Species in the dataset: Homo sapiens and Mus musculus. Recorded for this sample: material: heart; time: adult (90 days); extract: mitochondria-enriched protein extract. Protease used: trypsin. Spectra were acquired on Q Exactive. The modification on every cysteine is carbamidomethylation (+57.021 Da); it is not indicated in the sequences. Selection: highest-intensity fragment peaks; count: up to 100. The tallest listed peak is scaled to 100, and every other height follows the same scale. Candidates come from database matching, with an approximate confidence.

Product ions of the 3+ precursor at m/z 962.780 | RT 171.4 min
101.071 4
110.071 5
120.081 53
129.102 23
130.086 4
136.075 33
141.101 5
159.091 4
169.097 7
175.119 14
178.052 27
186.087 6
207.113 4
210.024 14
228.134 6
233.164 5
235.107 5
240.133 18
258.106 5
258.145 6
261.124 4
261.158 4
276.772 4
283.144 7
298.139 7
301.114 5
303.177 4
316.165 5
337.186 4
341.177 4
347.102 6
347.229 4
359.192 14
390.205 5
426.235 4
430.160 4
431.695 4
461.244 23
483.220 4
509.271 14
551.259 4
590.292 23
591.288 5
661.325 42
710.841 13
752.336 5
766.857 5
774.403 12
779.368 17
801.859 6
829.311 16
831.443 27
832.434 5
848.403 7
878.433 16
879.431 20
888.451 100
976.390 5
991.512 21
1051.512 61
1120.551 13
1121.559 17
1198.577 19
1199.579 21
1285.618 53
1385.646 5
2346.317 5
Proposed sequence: EKTPAPAEGQCADFVSFYGGLAEASQR
Confidence: 0.99
Modified residues: only the fixed ones; Elemental formula: C125H188N34O43S; Monoisotopic mass: 2885.3290 Da; Bonds covered: 14 of 26; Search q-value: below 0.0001; Taxon: Mus musculus; Observed mass: 2885.318 Da; Order not shown by the fragments: E1-K2, P4-V15
Explained peaks: 888.451 is y9; 1051.512 is y10; 1285.618 is y12; 120.081 is Imm-F; 661.325 is y6; 136.075 is Imm-Y; 831.443 is y8; 590.292 is y5; 461.244 is y4; 1199.579 is y11 isotope; 1198.577 is y11; 240.133 is b2-H2O; 509.271 is b5-H2O; 175.119 is y1; 359.192 is b3; 774.403 is y7; 298.139 is PAE internal; 169.097 is PA internal; 347.102 is CAD internal; 228.134 is GGL internal; 258.145 is b2; 186.087 is GQ internal; 235.107 is SF internal; 258.106 is AEG internal; 390.205 is y3; 591.288 is y11-NH3++; 141.101 is PA-CO internal; 101.071 is Imm-Q; 337.186 is PAPA internal; 483.220 is PAEGQ internal; 341.177 is b3-H2O; 207.113 is SF-CO internal; 303.177 is y2